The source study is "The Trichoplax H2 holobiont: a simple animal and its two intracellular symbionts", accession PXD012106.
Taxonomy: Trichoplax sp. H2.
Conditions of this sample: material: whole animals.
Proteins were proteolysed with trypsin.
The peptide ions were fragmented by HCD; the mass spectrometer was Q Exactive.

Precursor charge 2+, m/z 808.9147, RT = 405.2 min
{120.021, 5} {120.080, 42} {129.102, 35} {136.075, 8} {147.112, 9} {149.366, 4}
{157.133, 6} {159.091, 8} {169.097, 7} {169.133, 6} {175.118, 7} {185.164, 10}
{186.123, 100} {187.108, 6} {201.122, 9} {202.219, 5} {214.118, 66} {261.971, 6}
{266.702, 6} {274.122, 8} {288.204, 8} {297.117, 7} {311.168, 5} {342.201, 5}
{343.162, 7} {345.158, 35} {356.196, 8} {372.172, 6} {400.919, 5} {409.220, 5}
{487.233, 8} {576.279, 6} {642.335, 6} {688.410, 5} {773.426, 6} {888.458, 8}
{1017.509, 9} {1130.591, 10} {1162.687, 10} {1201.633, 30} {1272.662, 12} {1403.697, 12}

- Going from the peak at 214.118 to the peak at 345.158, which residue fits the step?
  It works out to 131.040, which fits methionine (M) (residue mass 131.040).

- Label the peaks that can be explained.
  147.11 y1 +K, 773.43 y7, 888.46 y8 +D, 1017.51 y9 +E, 1130.59 y10 +I, 1201.63 y11 +A, 1272.66 y12 +A, 1403.70 y13 +M, 214.12 b2 +NV, 345.16 b3 +M, 487.23 b5 +AA, 129.10 y1-H2O, 201.12 y2-NH3, 642.34 y6-H2O, 186.12 a2, 274.12 int. MAA, 372.17 int. LEE

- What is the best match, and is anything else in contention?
  NVMAAIEDLEELAAK, 99%

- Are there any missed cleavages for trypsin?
  Zero missed sites.

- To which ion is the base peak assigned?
  At m/z 186.123 the ion is a2, which denotes the first 2 residues (NV), charge 1+, minus CO.

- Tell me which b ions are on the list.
  b2, b3 and b5.